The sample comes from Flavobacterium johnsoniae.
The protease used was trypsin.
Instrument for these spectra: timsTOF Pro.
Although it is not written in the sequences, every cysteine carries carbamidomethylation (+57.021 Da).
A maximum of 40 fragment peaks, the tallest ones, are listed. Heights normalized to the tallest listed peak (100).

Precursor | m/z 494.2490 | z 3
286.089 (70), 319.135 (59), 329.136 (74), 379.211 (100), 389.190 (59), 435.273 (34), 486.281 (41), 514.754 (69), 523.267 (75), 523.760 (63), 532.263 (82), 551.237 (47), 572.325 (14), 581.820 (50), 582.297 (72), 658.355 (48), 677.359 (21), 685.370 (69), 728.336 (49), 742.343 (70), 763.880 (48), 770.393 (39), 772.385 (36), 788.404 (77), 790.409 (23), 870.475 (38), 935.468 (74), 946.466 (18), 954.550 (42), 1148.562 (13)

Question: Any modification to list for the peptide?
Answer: Modifications to report: none.

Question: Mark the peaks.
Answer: [(319.135, "b3"), (435.273, "y3"), (523.267, "y8-H2O²⁺"), (523.760, "y8-NH3²⁺"), (532.263, "y8²⁺"), (572.325, "y4"), (770.393, "y6-H2O"), (788.404, "y6"), (935.468, "y7")]

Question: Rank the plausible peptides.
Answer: NGFVQFDTHIFR
Certainty: 99%
Could also be: none found

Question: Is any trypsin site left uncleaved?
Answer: No missed sites.

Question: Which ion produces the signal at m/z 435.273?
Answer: The ion y3 gives the peak at m/z 435.273; it corresponds to the last 3 residues (IFR), charge 1+.

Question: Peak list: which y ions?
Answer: y3, y4, y6, y7 and y8.

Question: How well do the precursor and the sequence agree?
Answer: Since the calculated m/z is 494.2492, the error works out to -0.5 ppm.